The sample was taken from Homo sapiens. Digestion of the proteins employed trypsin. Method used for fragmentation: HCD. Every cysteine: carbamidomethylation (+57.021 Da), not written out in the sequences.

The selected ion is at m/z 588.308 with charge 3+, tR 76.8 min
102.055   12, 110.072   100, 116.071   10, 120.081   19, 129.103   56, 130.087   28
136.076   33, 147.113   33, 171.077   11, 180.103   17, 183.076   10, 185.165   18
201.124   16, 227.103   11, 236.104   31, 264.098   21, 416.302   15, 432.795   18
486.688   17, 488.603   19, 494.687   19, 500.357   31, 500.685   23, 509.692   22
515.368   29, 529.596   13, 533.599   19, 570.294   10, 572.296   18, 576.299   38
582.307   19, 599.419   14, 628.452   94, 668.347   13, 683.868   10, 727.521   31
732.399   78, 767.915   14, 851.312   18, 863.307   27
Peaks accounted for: 147.113: y1 +K, 416.302: y3 +LR, 515.368: y4 +V, 628.452: y5 +L, 727.521: y6 +V, 432.795: y7^2 +H, 683.868: y11^2, 732.399: y12^2 +P, 488.603: y12^3, 767.915: y13^2 +A, 129.103: y1-18, 130.087: y1-17, 509.692: b9-18^2, 582.307: precursor-18^3, 227.103: int(PE), 102.055: immonium E, 110.072: immonium H
Best candidate: [+42.0106]-ADAPEEEDHVLVLRK
Confidence: 99%
Formula: C76H123N21O27
Calculated monoisotopic mass: 1761.8897 Da
Intensity explained: 57%
Bonds covered: 9 of 14
Organism: Homo sapiens
Precursor neutral mass: 1761.902 Da
Order not fixed by the main ion series: A1-D2, E5-D8, L13-R14